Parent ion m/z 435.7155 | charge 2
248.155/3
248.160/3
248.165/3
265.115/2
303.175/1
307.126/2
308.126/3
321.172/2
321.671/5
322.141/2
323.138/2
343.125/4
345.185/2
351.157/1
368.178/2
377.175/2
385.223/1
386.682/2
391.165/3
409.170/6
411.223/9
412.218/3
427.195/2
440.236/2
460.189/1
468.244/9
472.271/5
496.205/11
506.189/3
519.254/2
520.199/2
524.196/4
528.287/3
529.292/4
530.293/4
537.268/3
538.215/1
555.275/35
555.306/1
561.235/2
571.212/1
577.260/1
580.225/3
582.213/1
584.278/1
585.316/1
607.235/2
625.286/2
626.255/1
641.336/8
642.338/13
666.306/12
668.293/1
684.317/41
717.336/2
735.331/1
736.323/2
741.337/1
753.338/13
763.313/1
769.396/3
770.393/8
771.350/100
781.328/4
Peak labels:
248.16 → y2
411.22 → y3
468.24 → y4
555.28 → y5
684.32 → y6
771.35 → y7
537.27 → y5-H2O
666.31 → y6-H2O
753.34 → y7-H2O
377.18 → y7-H2O(2+)
427.20 → precursor-NH3(2+)
308.13 → int. SGY
322.14 → int. GYT
409.17 → int. SGYT
ID: VSESGYTK (confidence 99%)
Mods: none | Formula: C37H59N9O15 | Mass error: +3.9 ppm | Intensity explained: 63% | Backbone bonds with an ion: 6 of 7 | Order not shown by the fragments: T7-K8

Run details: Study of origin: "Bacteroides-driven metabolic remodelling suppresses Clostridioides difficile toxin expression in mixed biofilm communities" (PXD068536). The biological material was derived from Phocaeicola dorei CL02T00C15. The protein sample was treated with trypsin for digestion. The peptides were measured on timsTOF Pro.